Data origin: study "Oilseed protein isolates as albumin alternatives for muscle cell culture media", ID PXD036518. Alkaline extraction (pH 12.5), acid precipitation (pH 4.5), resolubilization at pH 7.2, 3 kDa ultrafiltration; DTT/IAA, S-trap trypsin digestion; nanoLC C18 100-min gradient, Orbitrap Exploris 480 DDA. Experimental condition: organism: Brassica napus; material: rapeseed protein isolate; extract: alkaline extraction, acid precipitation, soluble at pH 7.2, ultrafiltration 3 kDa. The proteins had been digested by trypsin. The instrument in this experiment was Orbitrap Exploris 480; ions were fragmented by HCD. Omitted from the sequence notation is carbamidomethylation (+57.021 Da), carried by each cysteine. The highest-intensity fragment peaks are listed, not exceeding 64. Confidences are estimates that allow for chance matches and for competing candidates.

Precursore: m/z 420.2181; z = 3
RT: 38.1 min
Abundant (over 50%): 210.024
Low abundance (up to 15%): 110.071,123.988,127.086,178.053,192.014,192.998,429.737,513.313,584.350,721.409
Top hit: VWDHHAPQLR (confidence 90%)
Modifications: none; Chemical formula: C57H83N19O14; Monoisotopic mass: 1257.6367 Da; Bond coverage: 4 of 9; Measured neutral mass: 1257.632 Da; Termini: one end was not made by the enzyme; Residues whose order the peaks leave open: V1-D3, P7-R10
Matched peaks:
y4	513.313
y5	584.350
imm(H)	110.071
y6	721.409
y7^2	429.737